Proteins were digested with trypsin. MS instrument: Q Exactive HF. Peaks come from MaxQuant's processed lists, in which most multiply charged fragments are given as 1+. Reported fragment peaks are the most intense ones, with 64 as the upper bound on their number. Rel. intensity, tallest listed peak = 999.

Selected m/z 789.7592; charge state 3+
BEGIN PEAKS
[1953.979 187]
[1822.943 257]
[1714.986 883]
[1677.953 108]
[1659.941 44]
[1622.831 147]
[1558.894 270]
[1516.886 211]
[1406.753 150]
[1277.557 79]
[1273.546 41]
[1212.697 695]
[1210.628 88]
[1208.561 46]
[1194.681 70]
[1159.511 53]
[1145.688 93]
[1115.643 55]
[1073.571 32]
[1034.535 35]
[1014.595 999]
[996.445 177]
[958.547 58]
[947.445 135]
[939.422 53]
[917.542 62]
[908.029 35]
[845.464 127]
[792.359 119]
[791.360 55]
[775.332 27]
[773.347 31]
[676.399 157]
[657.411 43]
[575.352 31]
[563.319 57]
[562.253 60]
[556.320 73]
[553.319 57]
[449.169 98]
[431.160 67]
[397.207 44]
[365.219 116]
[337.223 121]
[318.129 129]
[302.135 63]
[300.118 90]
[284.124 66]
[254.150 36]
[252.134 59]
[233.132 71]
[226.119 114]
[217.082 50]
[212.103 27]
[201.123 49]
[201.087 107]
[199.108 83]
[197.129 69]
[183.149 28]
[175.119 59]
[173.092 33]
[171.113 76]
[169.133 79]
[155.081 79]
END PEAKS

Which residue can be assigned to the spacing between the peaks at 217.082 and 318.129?
Difference 101.047, in line with threonine (T) (residue mass 101.048).

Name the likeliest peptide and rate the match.
TDTMIQTPGPLPTPQLTSTVLR
Estimated probability: 0.99

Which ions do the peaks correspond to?
- 155.08: int PG
- 171.11: int TP-CO
- 175.12: y1
- 199.11: int TP
- 201.12: int TV
- 217.08: b2
- 226.12: int PQ
- 252.13: int PGP
- 300.12: b3-H2O
- 318.13: b3
- 365.22: int PGPL
- 431.16: b4-H2O
- 449.17: b4
- 562.25: b5
- 563.32: int PGPLPT
- 575.35: y5
- 676.40: y6
- 773.35: b7-H2O
- 791.36: b7
- 917.54: y8
- 1014.60: y9
- 1115.64: y10
- 1194.68: y11-H2O
- 1212.70: y11
- 1558.89: y15-H2O
- 1659.94: y16-H2O
- 1677.95: y16

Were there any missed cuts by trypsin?
No.

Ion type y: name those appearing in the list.
y1, y5, y6, y8, y9, y10, y11 and y16.

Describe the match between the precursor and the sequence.
Calculated m/z: 789.7578; error: +1.8 ppm.

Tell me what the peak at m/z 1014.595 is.
The ion y9 gives the peak at m/z 1014.595; it corresponds to the last 9 residues (PQLTSTVLR), charge 1+.